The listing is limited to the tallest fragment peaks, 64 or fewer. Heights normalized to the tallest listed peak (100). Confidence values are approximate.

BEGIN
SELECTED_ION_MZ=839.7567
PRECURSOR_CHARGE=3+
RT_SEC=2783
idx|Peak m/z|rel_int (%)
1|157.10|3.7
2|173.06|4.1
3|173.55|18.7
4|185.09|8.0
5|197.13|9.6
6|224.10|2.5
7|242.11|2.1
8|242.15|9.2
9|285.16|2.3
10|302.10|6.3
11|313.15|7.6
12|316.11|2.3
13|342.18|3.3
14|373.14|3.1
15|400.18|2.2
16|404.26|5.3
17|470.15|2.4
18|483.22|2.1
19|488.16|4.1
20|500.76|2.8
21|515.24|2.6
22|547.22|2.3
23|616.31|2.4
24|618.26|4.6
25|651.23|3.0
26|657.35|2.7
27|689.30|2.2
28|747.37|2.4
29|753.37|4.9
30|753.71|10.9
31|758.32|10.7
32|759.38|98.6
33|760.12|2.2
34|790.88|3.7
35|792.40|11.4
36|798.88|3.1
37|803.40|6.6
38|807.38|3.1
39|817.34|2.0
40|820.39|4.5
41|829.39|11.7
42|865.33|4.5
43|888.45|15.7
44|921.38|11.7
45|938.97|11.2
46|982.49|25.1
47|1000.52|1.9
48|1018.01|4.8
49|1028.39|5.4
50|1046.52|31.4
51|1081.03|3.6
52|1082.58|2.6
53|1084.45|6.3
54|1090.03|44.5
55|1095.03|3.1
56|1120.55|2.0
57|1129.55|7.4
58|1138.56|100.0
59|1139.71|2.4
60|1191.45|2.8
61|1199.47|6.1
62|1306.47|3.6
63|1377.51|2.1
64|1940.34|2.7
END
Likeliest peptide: AAVPSGASTGIYEALELRDN(-17.03)DKTR, likely
Precursor neutral mass: 2516.248 Da
Fragment annotation:
m/z 404.26: y(3)
m/z 616.31: y(5)
m/z 1000.52: y(8)
m/z 500.76: y(8)^2
m/z 1129.55: y(9)
m/z 657.35: y(11)^2
m/z 803.40: y(13)^2
m/z 888.45: y(15)^2
m/z 938.97: y(16)^2
m/z 982.49: y(17)^2
m/z 1018.01: y(18)^2
m/z 1046.52: y(19)^2
m/z 1090.03: y(20)^2
m/z 1138.56: y(21)^2
m/z 759.38: y(21)^3
m/z 792.40: y(22)^3
m/z 242.15: b(3)
m/z 1081.03: y(20)-H2O^2
m/z 157.10: int. PS-CO
m/z 185.09: int. PS
m/z 197.13: int. VP
m/z 224.10: int. PSG-H2O
m/z 242.11: int. PSG
m/z 313.15: int. PSGA
m/z 400.18: int. PSGAS

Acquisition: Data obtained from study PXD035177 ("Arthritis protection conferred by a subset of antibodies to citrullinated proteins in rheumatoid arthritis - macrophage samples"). The sample analysed here came from Mus musculus. Peptides were generated by digestion with trypsin. Setup: Orbitrap Fusion Lumos, HCD.